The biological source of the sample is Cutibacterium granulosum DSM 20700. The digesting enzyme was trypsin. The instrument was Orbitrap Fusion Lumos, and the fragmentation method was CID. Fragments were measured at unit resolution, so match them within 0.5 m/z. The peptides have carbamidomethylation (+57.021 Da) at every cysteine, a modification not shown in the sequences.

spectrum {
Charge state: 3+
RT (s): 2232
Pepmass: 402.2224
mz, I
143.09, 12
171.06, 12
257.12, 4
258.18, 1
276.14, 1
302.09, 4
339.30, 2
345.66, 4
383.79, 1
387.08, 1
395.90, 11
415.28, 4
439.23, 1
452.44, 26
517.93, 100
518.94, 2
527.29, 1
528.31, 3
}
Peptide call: GLMLITHYTR
Chance of being right: 0.99
Calculated monoisotopic mass: 1203.6434 Da
Precursor error: +1.6 ppm
Explained intensity: 94%
Bond coverage: 6 of 9
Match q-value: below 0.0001
From protein: Cysteine desulfurase (sufC, U1FFP1)
Residues: 200-209
Order not fixed by the main ion series: G1-L2, T6-H7, T9-R10
Identified fragments: y8++ at 517.93, y7++ at 452.44, b2 at 171.06, a2 at 143.09, y6++ at 395.90, b3 at 302.09, b4 at 415.28, y8+++ at 345.66, b5 at 528.31, y5++ at 339.30, y3 at 439.23, y2 at 276.14